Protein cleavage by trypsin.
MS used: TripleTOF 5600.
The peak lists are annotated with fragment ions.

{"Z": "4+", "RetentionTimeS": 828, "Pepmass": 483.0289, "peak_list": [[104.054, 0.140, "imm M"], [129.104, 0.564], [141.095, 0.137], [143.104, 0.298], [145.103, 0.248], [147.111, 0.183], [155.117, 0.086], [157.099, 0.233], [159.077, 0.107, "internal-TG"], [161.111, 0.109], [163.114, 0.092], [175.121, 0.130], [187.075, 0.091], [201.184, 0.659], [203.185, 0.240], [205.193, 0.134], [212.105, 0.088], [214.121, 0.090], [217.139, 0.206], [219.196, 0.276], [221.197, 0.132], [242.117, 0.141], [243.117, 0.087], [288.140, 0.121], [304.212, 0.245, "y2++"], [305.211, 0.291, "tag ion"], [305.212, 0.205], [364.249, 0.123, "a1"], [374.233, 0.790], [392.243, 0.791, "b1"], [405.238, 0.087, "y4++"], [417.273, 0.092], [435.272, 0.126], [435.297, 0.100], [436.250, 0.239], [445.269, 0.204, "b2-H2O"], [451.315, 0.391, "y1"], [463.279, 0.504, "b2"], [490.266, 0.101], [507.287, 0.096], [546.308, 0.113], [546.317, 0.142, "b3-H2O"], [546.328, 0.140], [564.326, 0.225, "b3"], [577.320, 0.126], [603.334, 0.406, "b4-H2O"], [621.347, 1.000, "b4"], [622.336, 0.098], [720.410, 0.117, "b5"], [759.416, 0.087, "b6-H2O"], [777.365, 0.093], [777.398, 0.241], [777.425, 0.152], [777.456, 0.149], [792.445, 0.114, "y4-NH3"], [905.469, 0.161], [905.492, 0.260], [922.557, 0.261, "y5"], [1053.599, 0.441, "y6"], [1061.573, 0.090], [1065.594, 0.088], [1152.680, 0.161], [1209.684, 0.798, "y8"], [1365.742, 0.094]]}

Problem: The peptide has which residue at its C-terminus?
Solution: K, that is, lysine.

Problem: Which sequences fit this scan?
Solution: [iTRAQ8plex]-SATGVGVMLSDRK[iTRAQ8plex] (firm, 99%)